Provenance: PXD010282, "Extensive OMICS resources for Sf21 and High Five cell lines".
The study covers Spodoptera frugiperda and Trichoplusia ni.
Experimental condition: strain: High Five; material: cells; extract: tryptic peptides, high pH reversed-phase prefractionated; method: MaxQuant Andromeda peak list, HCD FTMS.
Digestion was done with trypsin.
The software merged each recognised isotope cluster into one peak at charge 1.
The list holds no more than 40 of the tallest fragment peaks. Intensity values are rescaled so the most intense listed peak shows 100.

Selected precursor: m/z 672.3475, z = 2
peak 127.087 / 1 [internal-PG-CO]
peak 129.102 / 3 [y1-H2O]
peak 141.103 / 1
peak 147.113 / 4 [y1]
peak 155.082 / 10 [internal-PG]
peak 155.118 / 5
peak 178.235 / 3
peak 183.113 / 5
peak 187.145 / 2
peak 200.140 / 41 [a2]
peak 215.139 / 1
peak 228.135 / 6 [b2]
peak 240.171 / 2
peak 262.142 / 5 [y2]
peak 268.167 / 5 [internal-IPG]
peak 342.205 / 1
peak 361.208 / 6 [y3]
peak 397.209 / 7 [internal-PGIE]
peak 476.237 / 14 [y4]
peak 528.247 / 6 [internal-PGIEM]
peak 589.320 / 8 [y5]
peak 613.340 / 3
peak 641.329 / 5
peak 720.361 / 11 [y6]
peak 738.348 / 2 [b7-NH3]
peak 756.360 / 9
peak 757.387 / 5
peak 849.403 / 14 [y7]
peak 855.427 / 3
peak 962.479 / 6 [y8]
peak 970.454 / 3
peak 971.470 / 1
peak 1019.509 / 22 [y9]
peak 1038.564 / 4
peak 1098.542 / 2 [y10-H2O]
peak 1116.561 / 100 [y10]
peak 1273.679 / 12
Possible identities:
1. NIPGIEMLN[Deamidated]VDK, probability 99%
Error: +0.1 ppm
Explained intensity: 81%
Species: Trichoplusia ni
Observed mass: 1342.680 Da
Order taken from the database: N1-I2